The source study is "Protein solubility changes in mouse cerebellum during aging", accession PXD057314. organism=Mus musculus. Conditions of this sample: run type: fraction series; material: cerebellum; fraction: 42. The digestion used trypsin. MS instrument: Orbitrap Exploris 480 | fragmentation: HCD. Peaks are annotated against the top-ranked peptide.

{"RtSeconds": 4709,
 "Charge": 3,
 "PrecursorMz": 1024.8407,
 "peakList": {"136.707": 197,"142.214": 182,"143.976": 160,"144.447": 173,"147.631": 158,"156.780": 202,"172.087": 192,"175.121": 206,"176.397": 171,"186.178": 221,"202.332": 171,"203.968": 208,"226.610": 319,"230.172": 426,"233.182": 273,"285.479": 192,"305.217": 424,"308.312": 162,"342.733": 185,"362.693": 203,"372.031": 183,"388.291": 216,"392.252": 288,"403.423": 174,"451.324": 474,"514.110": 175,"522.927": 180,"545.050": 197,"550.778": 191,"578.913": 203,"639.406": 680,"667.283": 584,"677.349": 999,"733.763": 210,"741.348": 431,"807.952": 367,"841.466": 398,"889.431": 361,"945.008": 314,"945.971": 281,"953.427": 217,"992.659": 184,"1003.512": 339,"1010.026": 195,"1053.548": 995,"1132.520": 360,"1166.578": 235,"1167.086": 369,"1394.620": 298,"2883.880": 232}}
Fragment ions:
- 451.324: y(1)
- 639.406: y(3)
- 841.466: y(5)
- 1053.548: y(7)
- 807.952: y(9)^2
- 1166.578: y(15)^2
- 392.252: b(1)
- 741.348: b(4)
- 953.427: b(6)
- 945.971: b(11)^2
- 677.349: b(4)-CH4SO
- 889.431: b(6)-CH4SO
- 1132.520: b(8)-CH4SO
- 1394.620: b(10)-CH4SO
- 1003.512: precursor-CH4SO^3
- 305.217: whole tag
- 1167.086: y(15)^2 iso1
Match: [TMTpro]-SM[Oxidation]SDPDQDFDK[TMTpro]EPDSDSTK[TMTpro]
Probability: 0.99
Formula: C110[13C]21H205N25[15N]6O50S | Calculated mass: 3071.4699 Da | Intensity explained: 51% | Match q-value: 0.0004 | Protein match: Serine/threonine-protein kinase MRCK beta (Cdc42bpb, Q7TT50) | Location: 1659-1677 | Observed mass: 3071.500 Da